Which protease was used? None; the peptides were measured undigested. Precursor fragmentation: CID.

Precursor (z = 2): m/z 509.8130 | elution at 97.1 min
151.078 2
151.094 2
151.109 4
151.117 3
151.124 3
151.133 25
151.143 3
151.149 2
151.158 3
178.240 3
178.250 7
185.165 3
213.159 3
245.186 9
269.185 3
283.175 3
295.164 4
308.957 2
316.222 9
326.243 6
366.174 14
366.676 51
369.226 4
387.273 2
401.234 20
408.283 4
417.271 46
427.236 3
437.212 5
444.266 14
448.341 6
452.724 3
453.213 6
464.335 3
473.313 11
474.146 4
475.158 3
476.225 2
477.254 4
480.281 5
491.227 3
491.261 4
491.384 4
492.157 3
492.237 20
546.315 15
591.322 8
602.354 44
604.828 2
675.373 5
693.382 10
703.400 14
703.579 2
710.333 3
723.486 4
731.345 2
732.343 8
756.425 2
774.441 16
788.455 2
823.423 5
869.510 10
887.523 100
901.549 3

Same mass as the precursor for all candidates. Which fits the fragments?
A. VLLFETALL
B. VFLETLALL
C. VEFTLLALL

VLLFETALL, listed as A. Matched b and y ions: 12 for A, 5 for B and 5 for C.

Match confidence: very high, 99%
Matched peaks: b8 (887.523); y4 (417.271); b5 (602.354); b7 (774.441); y5 (546.315); b6 (703.400); b4 (473.313); y6 (693.382); b8-H2O (869.510); y3 (316.222); y2 (245.186); b3 (326.243); y6-H2O (675.373); a2 (185.165); b2 (213.159); y8-H2O (901.549); b7-H2O (756.425); y7-H2O (788.455)